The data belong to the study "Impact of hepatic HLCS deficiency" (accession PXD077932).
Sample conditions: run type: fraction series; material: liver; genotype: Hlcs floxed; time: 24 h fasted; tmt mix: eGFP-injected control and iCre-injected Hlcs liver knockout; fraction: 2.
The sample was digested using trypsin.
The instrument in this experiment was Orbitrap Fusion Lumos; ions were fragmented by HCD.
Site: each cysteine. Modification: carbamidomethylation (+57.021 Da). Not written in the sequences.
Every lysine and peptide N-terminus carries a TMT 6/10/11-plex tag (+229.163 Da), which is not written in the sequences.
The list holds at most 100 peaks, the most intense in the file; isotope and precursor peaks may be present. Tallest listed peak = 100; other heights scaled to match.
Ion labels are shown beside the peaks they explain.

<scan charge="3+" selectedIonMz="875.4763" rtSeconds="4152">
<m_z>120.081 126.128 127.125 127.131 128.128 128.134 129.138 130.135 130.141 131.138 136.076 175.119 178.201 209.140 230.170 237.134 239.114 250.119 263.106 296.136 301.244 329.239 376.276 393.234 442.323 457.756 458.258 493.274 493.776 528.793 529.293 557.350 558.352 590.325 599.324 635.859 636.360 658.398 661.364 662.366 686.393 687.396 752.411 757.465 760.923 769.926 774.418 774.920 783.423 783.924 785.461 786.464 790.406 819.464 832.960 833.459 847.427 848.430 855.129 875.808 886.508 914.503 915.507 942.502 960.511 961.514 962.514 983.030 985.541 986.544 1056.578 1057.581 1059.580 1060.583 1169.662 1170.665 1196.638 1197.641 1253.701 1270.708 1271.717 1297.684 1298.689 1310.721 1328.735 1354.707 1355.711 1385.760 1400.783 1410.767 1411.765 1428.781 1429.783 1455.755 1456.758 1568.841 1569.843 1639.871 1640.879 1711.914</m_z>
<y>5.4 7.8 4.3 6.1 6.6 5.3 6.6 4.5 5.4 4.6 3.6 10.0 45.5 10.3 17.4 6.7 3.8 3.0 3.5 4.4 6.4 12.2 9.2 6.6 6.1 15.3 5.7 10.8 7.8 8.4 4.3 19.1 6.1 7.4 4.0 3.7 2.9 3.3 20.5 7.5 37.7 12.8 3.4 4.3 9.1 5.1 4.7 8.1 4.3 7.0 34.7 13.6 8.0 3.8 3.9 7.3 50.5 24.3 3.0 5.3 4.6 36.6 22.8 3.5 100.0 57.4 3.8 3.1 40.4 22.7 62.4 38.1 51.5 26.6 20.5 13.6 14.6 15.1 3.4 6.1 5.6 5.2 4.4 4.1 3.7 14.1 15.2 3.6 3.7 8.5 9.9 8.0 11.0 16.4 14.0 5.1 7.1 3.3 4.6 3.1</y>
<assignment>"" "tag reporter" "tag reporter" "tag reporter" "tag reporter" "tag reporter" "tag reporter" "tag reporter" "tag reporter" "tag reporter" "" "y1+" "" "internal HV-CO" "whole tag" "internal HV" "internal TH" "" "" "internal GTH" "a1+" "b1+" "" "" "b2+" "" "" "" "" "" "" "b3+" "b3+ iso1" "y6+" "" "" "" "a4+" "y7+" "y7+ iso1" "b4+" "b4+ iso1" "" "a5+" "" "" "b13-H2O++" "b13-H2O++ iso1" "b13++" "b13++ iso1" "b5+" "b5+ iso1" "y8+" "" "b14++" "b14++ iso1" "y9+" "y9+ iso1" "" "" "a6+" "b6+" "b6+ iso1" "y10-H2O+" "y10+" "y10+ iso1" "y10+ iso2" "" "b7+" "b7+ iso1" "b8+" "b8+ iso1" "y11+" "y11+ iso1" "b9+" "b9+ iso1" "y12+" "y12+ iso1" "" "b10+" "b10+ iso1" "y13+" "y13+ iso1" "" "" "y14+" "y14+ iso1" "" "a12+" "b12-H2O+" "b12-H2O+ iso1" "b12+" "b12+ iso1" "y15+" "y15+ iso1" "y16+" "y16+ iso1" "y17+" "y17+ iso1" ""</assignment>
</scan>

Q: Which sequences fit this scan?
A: VLDEVEAALTGTHVLGEAGTSVAR (confidence 99%)

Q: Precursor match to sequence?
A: The m/z should be 875.4746 in theory, so the error is +1.9 ppm.

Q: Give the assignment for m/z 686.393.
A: mz=686.393; ion=b4+; description=the first 4 residues (VLDE), charge 1+

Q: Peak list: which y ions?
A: y1, y6, y7, y8, y9, y10, y11, y12, y13, y14, y15, y16 and y17.